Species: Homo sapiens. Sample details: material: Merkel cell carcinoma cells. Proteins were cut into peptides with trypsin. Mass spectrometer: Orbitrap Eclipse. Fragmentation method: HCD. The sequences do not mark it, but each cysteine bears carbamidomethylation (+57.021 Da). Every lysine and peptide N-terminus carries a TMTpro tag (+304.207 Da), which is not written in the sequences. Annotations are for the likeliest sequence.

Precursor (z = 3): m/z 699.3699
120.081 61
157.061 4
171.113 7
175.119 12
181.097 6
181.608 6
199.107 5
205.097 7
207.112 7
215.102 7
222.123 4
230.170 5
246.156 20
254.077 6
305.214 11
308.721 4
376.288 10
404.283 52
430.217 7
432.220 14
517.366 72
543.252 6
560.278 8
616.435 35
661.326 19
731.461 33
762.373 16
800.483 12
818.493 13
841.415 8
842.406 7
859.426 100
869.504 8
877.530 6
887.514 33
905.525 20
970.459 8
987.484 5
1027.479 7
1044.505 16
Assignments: 175.119 = y1+ +R; 246.156 = y2+ +A; 432.220 = y4+ +GE; 560.278 = y5+ +Q; 661.326 = y6+ +T; 762.373 = y7+ +T; 859.426 = y8+ +P; 430.217 = y8++; 987.484 = y9+ +Q; 1044.505 = y10+ +G; 404.283 = b1+ +V; 517.366 = b2+ +L; 616.435 = b3+ +V; 731.461 = b4+ +D; 818.493 = b5+ +S; 905.525 = b6+ +S; 543.252 = y5-NH3+; 841.415 = y8-H2O+; 842.406 = y8-NH3+; 970.459 = y9-NH3+; 1027.479 = y10-NH3+; 800.483 = b5-H2O+; 887.514 = b6-H2O+; 376.288 = a1+; 877.530 = a6+; 171.113 = PT-CO internal; 181.097 = PT-H2O internal; 199.107 = PT internal; 205.097 = FG internal; 215.102 = VD internal; 120.081 = Imm-F; 305.214 = whole tag
Top hit: VLVDSSFGQPTTQGEAR
Confidence: high
Mods: only the fixed ones
Error: +0.4 ppm
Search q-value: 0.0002
From protein: Cleavage and polyadenylation specificity factor subunit 1 (CPSF1, Q10570)
Species: Homo sapiens
Precursor neutral mass: 2095.088 Da
Order not fixed by the main ion series: G14-E15